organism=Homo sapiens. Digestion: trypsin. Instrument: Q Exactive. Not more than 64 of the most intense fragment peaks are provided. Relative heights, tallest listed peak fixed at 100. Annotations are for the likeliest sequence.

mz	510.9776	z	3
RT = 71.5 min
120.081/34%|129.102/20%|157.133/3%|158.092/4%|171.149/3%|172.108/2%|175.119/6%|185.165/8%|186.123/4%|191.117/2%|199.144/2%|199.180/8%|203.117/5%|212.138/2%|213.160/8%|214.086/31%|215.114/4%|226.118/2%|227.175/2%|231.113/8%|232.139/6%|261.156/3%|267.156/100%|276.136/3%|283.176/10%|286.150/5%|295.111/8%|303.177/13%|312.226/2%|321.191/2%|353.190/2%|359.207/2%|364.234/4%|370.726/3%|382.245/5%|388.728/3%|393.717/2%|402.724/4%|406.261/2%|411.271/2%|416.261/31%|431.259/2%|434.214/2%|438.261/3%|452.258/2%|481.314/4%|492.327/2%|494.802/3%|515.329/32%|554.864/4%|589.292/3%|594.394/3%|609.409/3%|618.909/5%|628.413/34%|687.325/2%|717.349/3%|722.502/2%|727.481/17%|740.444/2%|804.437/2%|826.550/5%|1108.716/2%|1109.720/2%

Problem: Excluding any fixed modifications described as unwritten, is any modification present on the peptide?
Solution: Yes. Present: oxidation on M2.

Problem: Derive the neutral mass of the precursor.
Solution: 1529.911 Da, where the mass equals 3 times (m/z − 1.00728).

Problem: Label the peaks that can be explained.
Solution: 120.081 [F immonium] | 158.092 [y1-NH3] | 171.149 [VV-CO internal] | 175.119 [y1] | 185.165 [VL-CO internal] | 186.123 [GK internal] | 199.144 [VV internal] | 213.160 [VL internal] | 215.114 [y2-NH3] | 231.113 [b2-CH4SO] | 232.139 [y2] | 276.136 [M[Oxidation]K internal] | 283.176 [KPG internal] | 286.150 [y3-NH3] | 295.111 [b2] | 303.177 [y3] | 312.226 [VVL internal] | 353.190 [b6^2] | 359.207 [b3-CH4SO] | 382.245 [PGKV internal] | 393.717 [b7-H2O^2] | 402.724 [b7^2] | 411.271 [KPGK internal] | 416.261 [y4] | 452.258 [b8^2] | 481.314 [PGKVV internal] | 515.329 [y5] | 554.864 [y11^2] | 594.394 [PGKVVL internal] | 618.909 [y12^2] | 628.413 [y6] | 727.481 [y7] | 740.444 [b7-CH4SO] | 804.437 [b7] | 826.550 [y8] | 1108.716 [y11] | 1109.720 [y11 M+1]

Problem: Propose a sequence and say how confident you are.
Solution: FM[Oxidation]KPGKVVLVLAGR - 99%

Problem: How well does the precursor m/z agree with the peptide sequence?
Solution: A theoretical m/z of 510.9778 puts the error at -0.4 ppm.

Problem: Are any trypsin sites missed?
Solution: 1 found, after K6.

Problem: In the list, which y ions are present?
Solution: y1, y2, y3, y4, y5, y6, y7, y8, y11 and y12.